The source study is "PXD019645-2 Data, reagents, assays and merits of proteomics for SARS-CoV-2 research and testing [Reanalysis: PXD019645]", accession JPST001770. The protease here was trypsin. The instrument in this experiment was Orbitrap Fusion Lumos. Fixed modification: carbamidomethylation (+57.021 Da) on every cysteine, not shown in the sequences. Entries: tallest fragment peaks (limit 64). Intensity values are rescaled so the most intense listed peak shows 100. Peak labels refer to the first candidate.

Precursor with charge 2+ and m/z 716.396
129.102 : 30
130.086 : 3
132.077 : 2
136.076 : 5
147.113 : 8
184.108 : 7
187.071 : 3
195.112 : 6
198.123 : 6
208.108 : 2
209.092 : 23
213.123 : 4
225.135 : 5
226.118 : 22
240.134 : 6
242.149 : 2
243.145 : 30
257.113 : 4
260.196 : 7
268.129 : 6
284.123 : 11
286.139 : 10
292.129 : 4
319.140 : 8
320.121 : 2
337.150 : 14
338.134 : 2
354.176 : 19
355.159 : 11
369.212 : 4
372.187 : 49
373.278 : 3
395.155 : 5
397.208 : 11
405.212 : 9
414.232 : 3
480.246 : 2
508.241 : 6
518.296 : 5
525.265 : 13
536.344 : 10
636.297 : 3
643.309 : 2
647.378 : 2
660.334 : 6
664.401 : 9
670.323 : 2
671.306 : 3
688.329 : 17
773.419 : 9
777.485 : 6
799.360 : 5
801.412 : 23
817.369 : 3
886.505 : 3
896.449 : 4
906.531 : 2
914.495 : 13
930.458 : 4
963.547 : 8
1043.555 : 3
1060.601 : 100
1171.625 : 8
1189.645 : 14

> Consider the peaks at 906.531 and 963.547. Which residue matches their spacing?
Here the gap is 57.016, a match for glycine (G) with its residue mass of 57.021.

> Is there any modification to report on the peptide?
No, there is none to report.

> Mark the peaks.
129.102 = y1-H2O | 130.086 = y1-NH3 | 136.076 = imm Y | 147.113 = y1 | 187.071 = int. GE | 225.135 = b2-H2O | 226.118 = b2-NH3 | 242.149 = int. IQ | 243.145 = b2 | 260.196 = y2 | 284.123 = int. EPG | 292.129 = int. QY | 354.176 = b3-H2O | 355.159 = b3-NH3 | 372.187 = b3 | 373.278 = y3 | 397.208 = int. PGEI | 405.212 = int. IQY | 518.296 = int. IQYL | 525.265 = int. PGEIQ | 536.344 = y4 | 647.378 = y5-NH3 | 664.401 = y5 | 688.329 = int. PGEIQY | 777.485 = y6 | 896.449 = b8 | 906.531 = y7 | 963.547 = y8 | 1060.601 = y9 | 1171.625 = y10-H2O | 1189.645 = y10

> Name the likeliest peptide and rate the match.
NKEPGEIQYLIK - 0.99

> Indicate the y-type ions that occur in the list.
y1, y2, y3, y4, y5, y6, y7, y8, y9 and y10.

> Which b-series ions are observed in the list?
b2, b3 and b8.